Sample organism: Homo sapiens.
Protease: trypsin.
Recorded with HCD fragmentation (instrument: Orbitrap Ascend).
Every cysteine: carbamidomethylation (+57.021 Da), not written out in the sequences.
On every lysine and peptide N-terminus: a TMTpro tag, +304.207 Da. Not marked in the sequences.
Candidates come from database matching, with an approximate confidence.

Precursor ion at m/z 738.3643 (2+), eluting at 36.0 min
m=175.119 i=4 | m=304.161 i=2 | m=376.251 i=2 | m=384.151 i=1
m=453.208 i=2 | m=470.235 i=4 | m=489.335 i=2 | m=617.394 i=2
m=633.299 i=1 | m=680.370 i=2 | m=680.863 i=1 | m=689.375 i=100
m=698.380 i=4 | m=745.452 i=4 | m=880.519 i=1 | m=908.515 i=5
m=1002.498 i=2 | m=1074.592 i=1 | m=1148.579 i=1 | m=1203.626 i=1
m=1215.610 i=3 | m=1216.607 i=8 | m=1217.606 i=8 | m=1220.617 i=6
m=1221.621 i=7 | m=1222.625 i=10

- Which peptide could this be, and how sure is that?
  ALQQYPS[Phospho]ER, probability 99%

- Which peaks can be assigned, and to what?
  689.375 [prec-H3PO4^2], 908.515 [b_5], 470.235 [y_4-H3PO4], 175.119 [y_1], 745.452 [b_4], 376.251 [b_1], 1002.498 [y_8-H3PO4], 617.394 [b_3], 304.161 [y_2], 489.335 [b_2], 880.519 [a_5], 1203.626 [b_8-H3PO4], 633.299 [y_5-H3PO4], 1074.592 [b_7-H3PO4]

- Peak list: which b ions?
  b1, b2, b3, b4 and b5.

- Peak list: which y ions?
  y1 and y2.